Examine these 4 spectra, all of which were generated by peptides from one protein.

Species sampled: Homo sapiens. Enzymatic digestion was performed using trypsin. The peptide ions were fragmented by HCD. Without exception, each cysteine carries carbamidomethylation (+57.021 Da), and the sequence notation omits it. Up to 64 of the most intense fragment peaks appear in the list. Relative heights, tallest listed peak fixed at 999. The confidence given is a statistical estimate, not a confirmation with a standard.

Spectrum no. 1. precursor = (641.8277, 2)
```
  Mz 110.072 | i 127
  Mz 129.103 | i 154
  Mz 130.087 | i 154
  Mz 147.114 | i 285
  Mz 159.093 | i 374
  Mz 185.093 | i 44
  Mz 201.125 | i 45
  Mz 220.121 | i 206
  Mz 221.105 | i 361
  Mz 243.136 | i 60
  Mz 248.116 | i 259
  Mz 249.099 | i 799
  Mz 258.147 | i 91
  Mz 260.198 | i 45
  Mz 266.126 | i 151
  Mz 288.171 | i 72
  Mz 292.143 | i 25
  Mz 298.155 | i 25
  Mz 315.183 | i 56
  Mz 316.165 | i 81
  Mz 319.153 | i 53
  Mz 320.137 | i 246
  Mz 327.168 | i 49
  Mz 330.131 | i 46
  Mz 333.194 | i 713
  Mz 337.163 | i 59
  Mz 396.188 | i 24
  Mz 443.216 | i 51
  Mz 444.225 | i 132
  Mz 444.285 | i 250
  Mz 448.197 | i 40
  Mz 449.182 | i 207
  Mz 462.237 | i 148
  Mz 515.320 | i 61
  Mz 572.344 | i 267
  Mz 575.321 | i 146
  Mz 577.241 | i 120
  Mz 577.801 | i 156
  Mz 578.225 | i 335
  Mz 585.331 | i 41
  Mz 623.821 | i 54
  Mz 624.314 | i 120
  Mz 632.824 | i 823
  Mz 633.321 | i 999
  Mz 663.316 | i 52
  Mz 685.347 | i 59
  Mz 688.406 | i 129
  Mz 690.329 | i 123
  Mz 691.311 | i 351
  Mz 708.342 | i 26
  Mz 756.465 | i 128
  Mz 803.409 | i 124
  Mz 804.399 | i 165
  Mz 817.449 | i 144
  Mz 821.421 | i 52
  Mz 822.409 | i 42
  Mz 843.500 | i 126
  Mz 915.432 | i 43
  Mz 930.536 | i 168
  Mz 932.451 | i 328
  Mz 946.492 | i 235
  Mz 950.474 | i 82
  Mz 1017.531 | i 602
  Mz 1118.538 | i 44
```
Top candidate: QHAEELLEWK (secure)
Explained peaks: 633.321 is precursor-NH3++ | 632.824 is precursor-H2O++ | 249.099 is b2-NH3 | 333.194 is y2 | 1017.531 is y8 | 159.093 is Imm-W | 691.311 is b6-NH3 | 578.225 is b5-NH3 | 932.451 is b8-H2O | 147.114 is y1 | 248.116 is b2-H2O | 320.137 is b3-NH3 | 946.492 is y7 | 449.182 is b4-NH3 | 804.399 is b7-NH3 | 577.801 is y9++ | 130.087 is y1-NH3 | 129.103 is y1-H2O | 266.126 is b2 | 462.237 is y3 | 575.321 is y4 | 817.449 is y6 | 444.225 is y3-H2O | 688.406 is y5 | 110.072 is Imm-H | 803.409 is b7-H2O | 690.329 is b6-H2O | 577.241 is b5-H2O | 316.165 is y2-NH3 | 243.136 is internal-EL | 337.163 is b3 | 315.183 is y2-H2O | 319.153 is b3-H2O | 821.421 is b7 | 443.216 is internal-AEEL | 330.131 is internal-AEE | 1118.538 is b9-H2O | 448.197 is b4-H2O | 708.342 is b6

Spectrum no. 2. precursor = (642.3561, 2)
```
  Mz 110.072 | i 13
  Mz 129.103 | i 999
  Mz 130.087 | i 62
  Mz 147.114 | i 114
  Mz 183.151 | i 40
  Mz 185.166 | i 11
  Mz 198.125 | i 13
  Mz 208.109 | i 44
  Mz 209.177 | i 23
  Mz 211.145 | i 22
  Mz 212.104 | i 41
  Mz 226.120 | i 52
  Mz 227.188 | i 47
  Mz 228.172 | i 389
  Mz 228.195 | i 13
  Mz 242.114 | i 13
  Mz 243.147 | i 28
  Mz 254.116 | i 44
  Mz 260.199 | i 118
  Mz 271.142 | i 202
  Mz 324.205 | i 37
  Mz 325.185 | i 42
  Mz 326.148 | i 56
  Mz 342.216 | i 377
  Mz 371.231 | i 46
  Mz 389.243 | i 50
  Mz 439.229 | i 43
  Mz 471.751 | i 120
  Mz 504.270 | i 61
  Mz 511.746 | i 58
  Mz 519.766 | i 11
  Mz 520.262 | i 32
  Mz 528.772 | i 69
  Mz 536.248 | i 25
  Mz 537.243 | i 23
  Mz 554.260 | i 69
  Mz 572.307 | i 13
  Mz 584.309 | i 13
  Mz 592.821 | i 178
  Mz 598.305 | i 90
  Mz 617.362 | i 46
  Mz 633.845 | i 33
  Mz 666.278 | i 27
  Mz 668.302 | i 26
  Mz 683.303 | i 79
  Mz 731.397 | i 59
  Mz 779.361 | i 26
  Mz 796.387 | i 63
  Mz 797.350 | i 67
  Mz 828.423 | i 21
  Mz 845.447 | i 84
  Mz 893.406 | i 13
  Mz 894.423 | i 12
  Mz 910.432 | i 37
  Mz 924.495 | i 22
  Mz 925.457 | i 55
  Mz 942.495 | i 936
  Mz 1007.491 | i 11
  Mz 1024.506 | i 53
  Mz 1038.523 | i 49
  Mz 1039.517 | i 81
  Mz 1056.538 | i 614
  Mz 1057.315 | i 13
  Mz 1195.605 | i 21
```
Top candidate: VKNPNNLDEIK (secure)
Explained peaks: 129.103 is y1-H2O | 942.495 is y8 | 1056.538 is y9 | 228.172 is b2 | 342.216 is b3 | 592.821 is y10++ | 471.751 is y8++ | 260.199 is y2 | 147.114 is y1 | 845.447 is y7 | 1039.517 is y9-NH3 | 683.303 is internal-PNNLDE | 554.260 is internal-PNNLD | 528.772 is y9++ | 130.087 is y1-NH3 | 504.270 is y4 | 731.397 is y6 | 326.148 is internal-NPN | 1024.506 is b9 | 389.243 is y3 | 1038.523 is y9-H2O | 371.231 is y3-H2O | 439.229 is b8-H2O++ | 212.104 is internal-NP | 324.205 is b3-H2O | 633.845 is precursor-NH3++ | 520.262 is y9-NH3++ | 243.147 is internal-KN | 211.145 is b2-NH3 | 828.423 is y7-NH3 | 584.309 is y10-NH3++ | 519.766 is y9-H2O++ | 1007.491 is b9-NH3

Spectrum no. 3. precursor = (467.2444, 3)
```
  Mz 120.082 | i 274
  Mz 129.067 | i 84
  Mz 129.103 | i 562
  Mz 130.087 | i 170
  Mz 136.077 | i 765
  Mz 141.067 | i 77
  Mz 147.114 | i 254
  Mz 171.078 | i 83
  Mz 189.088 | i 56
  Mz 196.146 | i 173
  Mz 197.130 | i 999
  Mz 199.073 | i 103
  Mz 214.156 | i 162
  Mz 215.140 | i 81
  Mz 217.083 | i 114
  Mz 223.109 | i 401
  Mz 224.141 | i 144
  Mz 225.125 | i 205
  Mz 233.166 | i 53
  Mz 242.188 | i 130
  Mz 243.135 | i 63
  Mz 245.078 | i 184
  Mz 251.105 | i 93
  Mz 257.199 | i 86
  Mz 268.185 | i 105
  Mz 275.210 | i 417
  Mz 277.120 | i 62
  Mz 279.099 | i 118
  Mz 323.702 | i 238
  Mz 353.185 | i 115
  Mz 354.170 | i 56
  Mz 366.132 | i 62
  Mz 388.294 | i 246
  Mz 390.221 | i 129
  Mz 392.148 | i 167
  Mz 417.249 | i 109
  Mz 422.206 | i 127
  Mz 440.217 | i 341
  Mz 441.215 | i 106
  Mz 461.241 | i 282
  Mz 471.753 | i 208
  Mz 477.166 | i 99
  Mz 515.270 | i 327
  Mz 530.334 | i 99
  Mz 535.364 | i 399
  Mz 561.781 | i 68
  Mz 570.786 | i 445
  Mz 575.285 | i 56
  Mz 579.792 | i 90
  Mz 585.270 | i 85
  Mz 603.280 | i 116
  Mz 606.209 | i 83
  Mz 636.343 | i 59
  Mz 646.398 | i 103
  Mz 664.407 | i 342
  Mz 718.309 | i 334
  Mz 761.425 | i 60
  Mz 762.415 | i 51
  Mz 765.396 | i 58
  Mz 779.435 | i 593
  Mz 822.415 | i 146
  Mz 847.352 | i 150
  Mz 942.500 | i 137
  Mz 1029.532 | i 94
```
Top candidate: QLESYDEFIKK (secure)
Explained peaks: 136.077 is Imm-Y | 779.435 is y6 | 129.103 is y1-H2O | 570.786 is y9-H2O++ | 275.210 is y2 | 223.109 is internal-SY-CO | 535.364 is y4 | 664.407 is y5 | 440.217 is b4-H2O | 718.309 is b6-H2O | 515.270 is y8++ | 461.241 is precursor-H2O+++ | 120.082 is Imm-F | 147.114 is y1 | 388.294 is y3 | 323.702 is y5-H2O++ | 471.753 is y7++ | 225.125 is b2-NH3 | 245.078 is internal-DE | 130.087 is y1-NH3 | 392.148 is internal-DEF | 214.156 is a2 | 847.352 is b7-H2O | 224.141 is b2-H2O | 942.500 is y7 | 242.188 is internal-IK | 390.221 is y6++ | 279.099 is internal-YD | 603.280 is b5-H2O | 353.185 is b3-H2O | 217.083 is internal-ES | 268.185 is y4++ | 199.073 is internal-ES-H2O | 646.398 is y5-H2O | 1029.532 is y8 | 251.105 is internal-SY | 579.792 is y9++ | 257.199 is y2-H2O | 215.140 is internal-LE-CO | 243.135 is internal-LE | 277.120 is internal-EF | 366.132 is internal-SYD | 761.425 is y6-H2O | 189.088 is internal-ES-CO | 354.170 is b3-NH3 | 762.415 is y6-NH3

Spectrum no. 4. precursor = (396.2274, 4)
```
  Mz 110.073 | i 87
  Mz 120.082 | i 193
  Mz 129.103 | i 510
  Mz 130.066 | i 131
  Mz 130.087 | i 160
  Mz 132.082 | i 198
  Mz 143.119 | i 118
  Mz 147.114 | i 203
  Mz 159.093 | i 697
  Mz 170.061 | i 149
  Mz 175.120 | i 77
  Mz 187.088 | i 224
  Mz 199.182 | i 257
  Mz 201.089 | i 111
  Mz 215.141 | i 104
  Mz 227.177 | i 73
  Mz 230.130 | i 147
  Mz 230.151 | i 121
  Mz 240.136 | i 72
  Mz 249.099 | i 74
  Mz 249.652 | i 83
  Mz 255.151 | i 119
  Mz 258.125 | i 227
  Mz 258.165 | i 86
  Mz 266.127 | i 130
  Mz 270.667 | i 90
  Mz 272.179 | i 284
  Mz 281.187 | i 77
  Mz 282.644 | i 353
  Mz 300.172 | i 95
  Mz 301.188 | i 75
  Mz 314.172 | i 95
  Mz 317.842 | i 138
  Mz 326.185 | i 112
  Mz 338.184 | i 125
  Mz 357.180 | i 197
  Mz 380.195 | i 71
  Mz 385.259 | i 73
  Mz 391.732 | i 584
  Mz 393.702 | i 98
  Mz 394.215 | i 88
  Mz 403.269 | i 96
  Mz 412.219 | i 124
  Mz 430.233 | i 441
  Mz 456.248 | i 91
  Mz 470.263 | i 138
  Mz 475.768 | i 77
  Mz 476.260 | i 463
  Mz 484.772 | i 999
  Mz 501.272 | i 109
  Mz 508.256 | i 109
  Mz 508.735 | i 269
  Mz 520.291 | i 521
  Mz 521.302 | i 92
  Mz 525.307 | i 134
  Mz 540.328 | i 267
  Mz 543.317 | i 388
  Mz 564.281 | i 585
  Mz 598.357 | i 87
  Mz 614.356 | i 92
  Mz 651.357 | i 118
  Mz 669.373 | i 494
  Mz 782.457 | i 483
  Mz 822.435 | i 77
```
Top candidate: TKAELAWLEHQKK (secure)
Explained peaks: 484.772 is y7++ | 159.093 is Imm-W | 391.732 is y6++ | 520.291 is y8++ | 129.103 is y1-H2O | 669.373 is y5 | 782.457 is y6 | 476.260 is y7-NH3++ | 430.233 is b4 | 543.317 is b5 | 272.179 is internal-WL-CO | 540.328 is y4 | 258.125 is internal-AW | 147.114 is y1 | 130.087 is y1-NH3 | 230.130 is internal-AW-CO | 525.307 is b5-H2O | 266.127 is internal-HQ | 412.219 is b4-H2O | 230.151 is b2 | 651.357 is y5-H2O | 326.185 is y5-H2O++ | 201.089 is internal-AE | 508.256 is internal-LEHQ | 403.269 is y3 | 300.172 is internal-WL | 314.172 is internal-AEL | 614.356 is b6 | 270.667 is y4++ | 110.073 is Imm-H | 475.768 is y7-H2O++ | 301.188 is b3 | 385.259 is y3-H2O | 380.195 is internal-LEH

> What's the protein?
Centrosome-associated protein 350 (CEP350, Q5VT06).